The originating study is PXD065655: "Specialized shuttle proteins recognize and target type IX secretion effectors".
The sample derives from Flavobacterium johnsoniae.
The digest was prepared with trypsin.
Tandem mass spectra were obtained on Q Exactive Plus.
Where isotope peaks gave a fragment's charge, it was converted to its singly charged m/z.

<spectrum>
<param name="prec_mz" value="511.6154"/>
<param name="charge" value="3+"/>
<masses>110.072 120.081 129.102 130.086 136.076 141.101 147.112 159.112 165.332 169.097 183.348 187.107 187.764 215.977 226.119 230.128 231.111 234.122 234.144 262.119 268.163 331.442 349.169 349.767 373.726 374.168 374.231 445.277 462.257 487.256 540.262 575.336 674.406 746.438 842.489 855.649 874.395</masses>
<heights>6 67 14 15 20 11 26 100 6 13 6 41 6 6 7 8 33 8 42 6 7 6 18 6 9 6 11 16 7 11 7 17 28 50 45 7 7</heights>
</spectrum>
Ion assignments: 120.081: immonium F, 129.102: y1-H2O, 130.086: y1-NH3, 147.112: y1, 159.112: a2, 169.097: b2-H2O, 187.107: b2, 234.122: internal FN-CO, 234.144: y2, 262.119: internal FN, 268.163: b3-H2O, 349.169: y3, 462.257: y4, 575.336: y5, 674.406: y6, 842.489: y8
Best match: SVVSGFNPAVLIDSK, 99%
Chemical formula: C69H113N17O22 | Bonds covered: 8 of 14 | Source protein: T9SS C-terminal target domain-containing protein (SAMN05444388_104392, A0A1M5N246) | Taxon: Flavobacterium johnsoniae | Neutral mass: 1531.824 Da | Order taken from the database: S1-V2, V3-N7, P8-A9